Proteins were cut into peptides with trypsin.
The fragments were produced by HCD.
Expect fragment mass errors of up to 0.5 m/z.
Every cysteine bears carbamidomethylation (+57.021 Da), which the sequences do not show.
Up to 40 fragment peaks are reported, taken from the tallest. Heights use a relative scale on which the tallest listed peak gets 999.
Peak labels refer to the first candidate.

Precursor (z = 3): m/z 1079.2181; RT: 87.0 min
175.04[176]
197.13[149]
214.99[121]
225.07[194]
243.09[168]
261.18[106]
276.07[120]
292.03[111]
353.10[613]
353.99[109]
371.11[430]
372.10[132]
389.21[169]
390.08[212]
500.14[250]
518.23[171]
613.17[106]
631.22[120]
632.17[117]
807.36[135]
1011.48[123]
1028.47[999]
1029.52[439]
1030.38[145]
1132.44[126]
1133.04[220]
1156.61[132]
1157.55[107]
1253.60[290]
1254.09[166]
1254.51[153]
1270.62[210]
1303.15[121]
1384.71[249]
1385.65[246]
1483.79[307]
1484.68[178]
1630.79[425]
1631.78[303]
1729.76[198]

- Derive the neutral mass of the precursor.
  It comes to 3234.632 Da, via (m/z − 1.00728) × 3.

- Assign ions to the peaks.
  * 175.04 = y1 +R
* 1028.47 = y8
* 1156.61 = y9 +K
* 1270.62 = y10 +N
* 1384.71 = y11 +N
* 1483.79 = y12 +V
* 1630.79 = y13 +F
* 1729.76 = y14 +V
* 1133.04 = y18++
* 1254.09 = y20++ +LE
* 1303.15 = y21++ +V
* 243.09 = b2 +EL
* 371.11 = b3 +Q
* 518.23 = b4 +F
* 631.22 = b5 +L
* 225.07 = b2-H2O
* 353.10 = b3-H2O
* 500.14 = b4-H2O
* 1011.48 = y8-NH3 or y16++
* 353.99 = b3-H2O isotope
* 372.10 = b3 isotope
* 1029.52 = y8 isotope
* 1157.55 = y9 isotope
* 1385.65 = y11 isotope
* 1484.68 = y12 isotope
* 1631.78 = y13 isotope

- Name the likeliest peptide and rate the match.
  ELQFLVLENEYQVFVNNKPICQFAHR
Confidence: confident